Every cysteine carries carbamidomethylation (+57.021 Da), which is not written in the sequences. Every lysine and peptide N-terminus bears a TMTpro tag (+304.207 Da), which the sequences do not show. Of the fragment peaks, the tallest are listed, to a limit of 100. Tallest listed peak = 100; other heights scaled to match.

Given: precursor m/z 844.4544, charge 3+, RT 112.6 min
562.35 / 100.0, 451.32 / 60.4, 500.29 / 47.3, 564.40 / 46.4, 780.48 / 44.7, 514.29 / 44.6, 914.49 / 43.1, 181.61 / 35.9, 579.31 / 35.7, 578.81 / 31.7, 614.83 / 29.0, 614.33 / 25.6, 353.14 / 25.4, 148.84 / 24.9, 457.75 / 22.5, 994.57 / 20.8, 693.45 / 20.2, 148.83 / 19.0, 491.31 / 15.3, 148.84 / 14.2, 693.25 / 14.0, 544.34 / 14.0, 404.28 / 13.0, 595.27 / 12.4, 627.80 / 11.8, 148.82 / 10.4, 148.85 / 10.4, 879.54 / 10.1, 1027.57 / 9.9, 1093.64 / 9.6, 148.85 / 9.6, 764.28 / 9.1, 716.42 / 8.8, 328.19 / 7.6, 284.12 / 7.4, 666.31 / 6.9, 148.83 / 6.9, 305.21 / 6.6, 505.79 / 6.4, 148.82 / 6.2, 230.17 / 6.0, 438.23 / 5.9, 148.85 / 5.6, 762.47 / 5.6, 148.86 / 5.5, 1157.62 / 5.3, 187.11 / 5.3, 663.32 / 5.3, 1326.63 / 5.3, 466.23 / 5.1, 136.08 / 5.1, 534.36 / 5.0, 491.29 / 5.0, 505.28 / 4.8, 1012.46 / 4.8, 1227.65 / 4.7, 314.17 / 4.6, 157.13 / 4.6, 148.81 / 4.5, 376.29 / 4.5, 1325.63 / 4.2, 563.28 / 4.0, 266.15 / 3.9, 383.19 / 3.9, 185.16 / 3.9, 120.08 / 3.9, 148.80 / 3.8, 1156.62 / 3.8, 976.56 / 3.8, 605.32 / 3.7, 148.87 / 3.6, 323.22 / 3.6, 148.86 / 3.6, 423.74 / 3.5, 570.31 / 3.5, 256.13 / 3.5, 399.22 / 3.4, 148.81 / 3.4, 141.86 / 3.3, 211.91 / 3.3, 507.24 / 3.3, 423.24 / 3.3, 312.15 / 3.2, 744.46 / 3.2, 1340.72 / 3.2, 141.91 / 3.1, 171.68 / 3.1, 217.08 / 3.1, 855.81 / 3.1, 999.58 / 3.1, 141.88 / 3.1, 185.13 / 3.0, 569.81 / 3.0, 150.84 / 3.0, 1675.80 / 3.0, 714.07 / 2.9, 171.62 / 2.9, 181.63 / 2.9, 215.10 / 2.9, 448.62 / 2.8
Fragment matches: y1 (451.32), y2 (564.40), y3 (693.45), y4 (780.48), y5 (879.54), y6 (994.57), y7 (1093.64), b1 (404.28), b2 (491.31), b3 (562.35), b5 (716.42), b7 (1012.46), b10 (1325.63), y4-H2O (762.47), y6-H2O (976.56), b3-H2O (544.34), b7-H3PO4 (914.49), b8-H3PO4 (1027.57), b9-H3PO4 (1156.62), b10-H3PO4 (1227.65), a1 (376.29), a3 (534.36), int(AL-CO) (157.13), int(AL) (185.13), int(VS) (187.11), int(VD) (215.10), int(SE) (217.08), int(SAP) (256.13), int(PGE) (284.12), int(IEA) (314.17), int(LVD) (328.19), int(ALVD) (399.22), int(PGES[Phospho]IE) (693.25), whole tag (305.21), b10 isotope (1326.63)
What it could be:
1. VSAPGES[Phospho]IEALVDVSELK | 0.99
Elemental formula: C96[13C]14H186N21[15N]4O39P
Error: -0.6 ppm
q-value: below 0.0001
Species: Homo sapiens
Order not shown by the fragments: P4-G5, E6-S7, I8-A10

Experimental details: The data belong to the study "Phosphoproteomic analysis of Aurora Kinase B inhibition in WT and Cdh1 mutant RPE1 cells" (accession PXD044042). Material from Homo sapiens was analysed. Sample details: strain: RPE1; material: cells; tmt mix: wild type and Cdh1 mutant, barasertib and untreated. The protein sample was treated with trypsin for digestion. For these measurements the instrument was Orbitrap Eclipse and fragmentation was done by HCD.